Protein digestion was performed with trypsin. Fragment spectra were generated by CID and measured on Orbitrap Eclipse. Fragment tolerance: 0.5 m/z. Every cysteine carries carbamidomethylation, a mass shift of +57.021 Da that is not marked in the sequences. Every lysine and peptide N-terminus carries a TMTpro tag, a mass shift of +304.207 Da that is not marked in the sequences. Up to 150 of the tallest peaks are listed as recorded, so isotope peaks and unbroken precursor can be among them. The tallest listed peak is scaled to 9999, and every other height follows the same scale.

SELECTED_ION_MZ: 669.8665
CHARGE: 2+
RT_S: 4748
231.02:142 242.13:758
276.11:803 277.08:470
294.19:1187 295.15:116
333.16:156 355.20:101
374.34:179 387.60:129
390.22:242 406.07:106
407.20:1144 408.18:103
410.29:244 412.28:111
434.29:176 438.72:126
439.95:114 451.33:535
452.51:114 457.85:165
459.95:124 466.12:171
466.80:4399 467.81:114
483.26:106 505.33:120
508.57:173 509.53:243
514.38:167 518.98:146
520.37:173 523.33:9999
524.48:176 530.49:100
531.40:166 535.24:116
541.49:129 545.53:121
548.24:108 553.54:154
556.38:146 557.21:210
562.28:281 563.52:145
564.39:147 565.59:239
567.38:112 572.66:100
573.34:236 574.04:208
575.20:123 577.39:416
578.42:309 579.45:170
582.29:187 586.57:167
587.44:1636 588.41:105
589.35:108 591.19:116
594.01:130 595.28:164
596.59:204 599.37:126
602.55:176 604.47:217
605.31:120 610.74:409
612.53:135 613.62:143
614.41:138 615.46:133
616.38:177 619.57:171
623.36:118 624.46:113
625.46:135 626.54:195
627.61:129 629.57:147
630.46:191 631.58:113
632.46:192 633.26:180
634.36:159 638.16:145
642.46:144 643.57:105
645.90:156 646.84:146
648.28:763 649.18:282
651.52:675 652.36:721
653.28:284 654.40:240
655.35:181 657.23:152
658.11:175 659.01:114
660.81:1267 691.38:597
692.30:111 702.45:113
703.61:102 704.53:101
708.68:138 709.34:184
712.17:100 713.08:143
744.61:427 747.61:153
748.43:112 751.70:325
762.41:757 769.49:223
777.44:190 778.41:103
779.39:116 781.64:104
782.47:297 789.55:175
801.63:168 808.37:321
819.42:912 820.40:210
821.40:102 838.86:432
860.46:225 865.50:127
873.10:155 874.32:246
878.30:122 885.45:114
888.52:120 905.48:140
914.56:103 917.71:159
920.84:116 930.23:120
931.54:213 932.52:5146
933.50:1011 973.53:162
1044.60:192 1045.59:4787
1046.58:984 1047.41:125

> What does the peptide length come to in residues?
Residues: 9.

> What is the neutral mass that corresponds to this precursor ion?
1337.718 Da; that is (m/z − 1.00728) times 2.

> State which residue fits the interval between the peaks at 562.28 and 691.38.
Spacing 129.10 -> glutamate (E), residue mass 129.04.

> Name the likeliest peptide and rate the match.
EQEAGLLQF
ID confidence: very high, 99%
Could also be: none

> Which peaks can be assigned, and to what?
y_2-H2O 276.11; y_2 294.19; y_3-NH3 390.22; y_3 407.20; y_3 M+1 408.18; b_2 562.28; y_5 577.39; prec-H2O++ 660.81; b_3 691.38; b_3 M+1 692.30; b_4 762.41; b_5 819.42; b_5 M+1 820.40; b_6 932.52; b_6 M+1 933.50; b_7 1045.59; b_7 M+1 1046.58

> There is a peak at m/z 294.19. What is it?
m/z 294.19 = y_2; the last 2 residues (QF), charge 1+.

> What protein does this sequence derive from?
Hsp70-binding protein 1 (HSPBP1, Q9NZL4), residues 218 to 226.